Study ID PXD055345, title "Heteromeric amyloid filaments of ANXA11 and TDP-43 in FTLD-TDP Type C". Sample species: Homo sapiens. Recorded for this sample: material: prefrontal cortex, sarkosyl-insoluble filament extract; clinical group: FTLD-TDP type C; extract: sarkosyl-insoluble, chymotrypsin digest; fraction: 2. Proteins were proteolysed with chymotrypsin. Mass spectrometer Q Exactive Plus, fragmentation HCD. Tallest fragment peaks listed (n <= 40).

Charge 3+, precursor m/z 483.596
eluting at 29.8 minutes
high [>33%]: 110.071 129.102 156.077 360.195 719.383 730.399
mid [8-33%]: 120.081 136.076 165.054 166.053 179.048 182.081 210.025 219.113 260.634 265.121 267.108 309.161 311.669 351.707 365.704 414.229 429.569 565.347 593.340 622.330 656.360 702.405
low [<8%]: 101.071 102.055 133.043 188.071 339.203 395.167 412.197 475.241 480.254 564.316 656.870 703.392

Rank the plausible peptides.
HPREPLPPIQQH [99%]

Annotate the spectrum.
imm(H) (110.071) | y1 (156.077) | b6 (730.399) | y6++ (360.195) | y6 (719.383) | y5 (622.330) | b6++ (365.704) | a6 (702.405) | b5++ (309.161) | b7++ (414.229) | int(PREPL) (593.340) | y5++ (311.669) | y11++ (656.360) | b4++ (260.634) | y2-NH3 (267.108) | y3-NH3 (395.167) | imm(Q) (101.071) | int(PPIQQ) (564.316) | imm(E) (102.055) | int(PIQ) (339.203) | int(PREP) (480.254) | y3 (412.197)

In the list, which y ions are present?
y1, y3, y5, y6 and y11.

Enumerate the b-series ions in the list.
b4, b5, b6 and b7.